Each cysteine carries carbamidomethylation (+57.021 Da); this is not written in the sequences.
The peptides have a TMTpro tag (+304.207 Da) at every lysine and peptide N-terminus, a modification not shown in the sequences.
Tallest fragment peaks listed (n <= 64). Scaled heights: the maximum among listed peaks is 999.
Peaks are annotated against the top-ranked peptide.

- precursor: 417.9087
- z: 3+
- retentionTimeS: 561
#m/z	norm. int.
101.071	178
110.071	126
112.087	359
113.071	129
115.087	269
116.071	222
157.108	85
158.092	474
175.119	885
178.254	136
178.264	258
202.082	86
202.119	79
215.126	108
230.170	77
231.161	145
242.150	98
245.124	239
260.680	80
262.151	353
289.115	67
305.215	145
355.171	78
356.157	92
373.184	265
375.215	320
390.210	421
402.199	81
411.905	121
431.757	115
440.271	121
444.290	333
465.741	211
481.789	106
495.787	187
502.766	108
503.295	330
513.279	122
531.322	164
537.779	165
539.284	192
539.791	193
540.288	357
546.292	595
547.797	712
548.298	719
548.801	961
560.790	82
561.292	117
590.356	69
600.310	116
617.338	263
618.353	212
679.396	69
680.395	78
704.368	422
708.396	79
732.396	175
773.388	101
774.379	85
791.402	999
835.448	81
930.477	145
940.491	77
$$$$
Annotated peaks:
y1: 175.12
y2: 262.15
y3: 390.21
y4: 503.30
y5: 617.34
y6: 704.37
y7: 791.40
b1++: 231.16
b4++: 375.22
b5++: 431.76
b6++: 495.79
y1-H2O: 157.11
y1-NH3: 158.09
y2-NH3: 245.12
y3-NH3: 373.18
y5-NH3: 600.31
y7-H2O: 773.39
y7-NH3: 774.38
b2-NH3: 531.32
b3-NH3: 618.35
b4-NH3: 732.40
prec-H2O+++: 411.91
int SN: 202.08
int LQ: 242.15
int SSN: 289.12
int SSNL: 402.20
Q immonium: 101.07
R-NH3 immonium: 112.09
tag ion: 305.22
Proposed sequence: RSSNLQSR (confidence 99%)
Modified residues: only the fixed ones
Monoisotopic mass: 1250.7016 Da
Precursor mass error: +2.1 ppm
Cleavages seen: 7 of 7
Protein's organism: Mus musculus
Observed mass: 1250.704 Da
Order not fixed by the main ion series: none

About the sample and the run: The sample was prepared from Mus musculus. Conditions of this sample: material: heart. The proteins underwent trypsin digestion. The peptide ions were fragmented by HCD; the mass spectrometer was Orbitrap Fusion Lumos.